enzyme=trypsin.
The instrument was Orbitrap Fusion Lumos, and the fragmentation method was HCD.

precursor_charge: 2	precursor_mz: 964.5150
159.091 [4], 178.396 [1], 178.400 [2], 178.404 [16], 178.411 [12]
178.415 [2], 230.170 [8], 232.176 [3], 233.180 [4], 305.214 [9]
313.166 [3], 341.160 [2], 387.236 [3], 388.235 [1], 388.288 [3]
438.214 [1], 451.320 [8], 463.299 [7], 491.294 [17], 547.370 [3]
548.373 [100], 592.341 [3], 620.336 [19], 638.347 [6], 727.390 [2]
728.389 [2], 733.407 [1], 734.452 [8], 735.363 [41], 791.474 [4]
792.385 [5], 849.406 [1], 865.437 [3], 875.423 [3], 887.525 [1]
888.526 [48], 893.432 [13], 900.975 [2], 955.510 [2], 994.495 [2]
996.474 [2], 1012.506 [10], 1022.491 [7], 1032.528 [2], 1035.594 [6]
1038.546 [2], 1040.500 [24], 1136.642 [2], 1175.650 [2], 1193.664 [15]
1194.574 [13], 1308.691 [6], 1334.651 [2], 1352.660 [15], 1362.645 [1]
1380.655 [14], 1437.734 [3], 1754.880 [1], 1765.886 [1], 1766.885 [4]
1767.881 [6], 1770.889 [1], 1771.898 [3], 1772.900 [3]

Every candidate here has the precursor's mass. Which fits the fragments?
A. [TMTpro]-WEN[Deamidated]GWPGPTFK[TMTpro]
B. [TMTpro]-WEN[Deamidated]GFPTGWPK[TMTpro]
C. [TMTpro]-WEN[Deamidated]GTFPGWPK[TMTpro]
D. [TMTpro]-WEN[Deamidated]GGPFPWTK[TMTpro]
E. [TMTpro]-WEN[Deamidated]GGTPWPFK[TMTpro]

Chosen: C ([TMTpro]-WEN[Deamidated]GTFPGWPK[TMTpro]). b and y ions that find a matching peak: 9 for A, 14 for B, 18 for C, 10 for D and 10 for E.

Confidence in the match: 0.99
Identified fragments:
mz,ion
451.320,y1 +K[TMTpro]
548.373,y2 +P
734.452,y3 +W
791.474,y4 +G
888.526,y5 +P
1035.594,y6 +F
1136.642,y7 +T
1193.664,y8 +G
1308.691,y9 +N[Deamidated]
1437.734,y10 +E
491.294,b1 +[TMTpro]-W
620.336,b2 +E
735.363,b3 +N[Deamidated]
792.385,b4 +G
893.432,b5 +T
1040.500,b6 +F
1194.574,b8 +PG
1380.655,b9 +W
1175.650,y8-H2O
875.423,b5-H2O
1022.491,b6-H2O
1362.645,b9-H2O
463.299,a1
592.341,a2
865.437,a5
1012.506,a6
1352.660,a9
955.510,prec-H2O++
341.160,internal-PGW
438.214,internal-PGWP
159.091,immonium W
305.214,cleaved tag